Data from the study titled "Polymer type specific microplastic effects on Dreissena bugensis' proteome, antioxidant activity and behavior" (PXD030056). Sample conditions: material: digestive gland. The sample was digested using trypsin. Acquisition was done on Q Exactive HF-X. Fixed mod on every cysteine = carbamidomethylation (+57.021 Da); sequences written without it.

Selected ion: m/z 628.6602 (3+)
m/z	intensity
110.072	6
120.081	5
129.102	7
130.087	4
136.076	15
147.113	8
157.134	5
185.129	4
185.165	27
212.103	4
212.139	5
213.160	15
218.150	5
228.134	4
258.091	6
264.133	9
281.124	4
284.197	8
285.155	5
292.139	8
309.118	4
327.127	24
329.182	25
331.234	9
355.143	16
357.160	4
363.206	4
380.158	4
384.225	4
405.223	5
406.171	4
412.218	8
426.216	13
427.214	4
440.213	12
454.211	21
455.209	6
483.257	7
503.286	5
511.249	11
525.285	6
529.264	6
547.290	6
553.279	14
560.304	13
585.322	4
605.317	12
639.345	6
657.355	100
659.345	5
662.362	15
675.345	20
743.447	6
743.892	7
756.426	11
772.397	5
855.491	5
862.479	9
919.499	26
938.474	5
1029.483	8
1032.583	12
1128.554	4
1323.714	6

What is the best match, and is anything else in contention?
VGINYQPPCVVPGGDLAK, 98%

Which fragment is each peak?
147.113 -> y1, 218.150 -> y2, 331.234 -> y3, 503.286 -> y5, 560.304 -> y6, 657.355 -> y7, 329.182 -> y7^2+, 756.426 -> y8, 855.491 -> y9, 605.317 -> y12^2+, 384.225 -> b4, 547.290 -> b5, 675.345 -> b6, 772.397 -> b7, 1029.483 -> b9, 1128.554 -> b10, 130.087 -> y1-NH3, 639.345 -> y7-H2O, 129.102 -> a2, 157.134 -> int LA-CO, 185.129 -> int LA, 212.103 -> int PGG, 228.134 -> int IN, 258.091 -> int PC, 285.155 -> int GIN, 355.143 -> int PPC, 357.160 -> int PCV, 406.171 -> int NYQ, 440.213 -> int PGGDL, 454.211 -> int PPCV, 511.249 -> int PGGDLA, 553.279 -> int PPCVV, 136.076 -> Imm-Y
Likely also present: IVAIYPGHLGPVYSLQR, charge 3, m/z 628.36; its peaks: 213.160 -> b2, 284.197 -> b3, 862.479 -> y7, 919.499 -> y8, 1032.583 -> y9, 1323.714 -> y12